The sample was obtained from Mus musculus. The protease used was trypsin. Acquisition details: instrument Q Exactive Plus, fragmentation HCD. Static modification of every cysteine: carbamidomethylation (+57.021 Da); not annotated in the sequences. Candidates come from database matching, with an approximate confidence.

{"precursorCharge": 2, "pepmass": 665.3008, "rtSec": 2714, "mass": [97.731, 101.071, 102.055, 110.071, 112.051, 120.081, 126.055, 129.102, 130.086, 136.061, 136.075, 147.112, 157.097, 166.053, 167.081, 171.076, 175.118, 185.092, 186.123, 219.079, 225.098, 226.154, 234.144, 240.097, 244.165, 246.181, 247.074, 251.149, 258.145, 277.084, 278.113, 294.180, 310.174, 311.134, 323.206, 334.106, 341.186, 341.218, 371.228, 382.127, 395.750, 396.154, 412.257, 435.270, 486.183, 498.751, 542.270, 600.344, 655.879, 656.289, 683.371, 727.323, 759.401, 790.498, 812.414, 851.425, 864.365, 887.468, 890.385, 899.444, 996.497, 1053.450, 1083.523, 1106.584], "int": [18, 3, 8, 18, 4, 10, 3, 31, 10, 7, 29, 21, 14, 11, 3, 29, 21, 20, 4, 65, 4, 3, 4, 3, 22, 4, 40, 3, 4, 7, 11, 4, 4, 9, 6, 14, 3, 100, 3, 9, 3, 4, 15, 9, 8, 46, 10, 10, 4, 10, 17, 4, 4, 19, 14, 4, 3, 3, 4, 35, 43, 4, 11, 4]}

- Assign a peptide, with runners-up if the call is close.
  DMSPSEGDVAPPK
Confidence: 99%

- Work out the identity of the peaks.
  102.06 = imm E | 129.10 = y(1)-18 | 130.09 = y(1)-17 | 147.11 = y(1) | 157.10 = int(SP-28) | 167.08 = int(SP-18) | 185.09 = int(SP) | 219.08 = a(2) | 226.15 = y(2)-18 | 244.17 = y(2) | 247.07 = b(2) | 323.21 = y(3)-18 | 334.11 = b(3) | 341.22 = y(3) | 412.26 = y(4) | 486.18 = int(PSEGD) | 498.75 = y(10)^2+ | 542.27 = y(11)^2+ | 683.37 = y(7) | 812.41 = y(8) | 899.44 = y(9) | 996.50 = y(10) | 1083.52 = y(11)

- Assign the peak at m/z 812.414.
  Peak m/z 812.414 -> y(8): the last 8 residues (EGDVAPPK), charge 1+.

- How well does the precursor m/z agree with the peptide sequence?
  By calculation the m/z is 665.3032, which means an error of -3.6 ppm.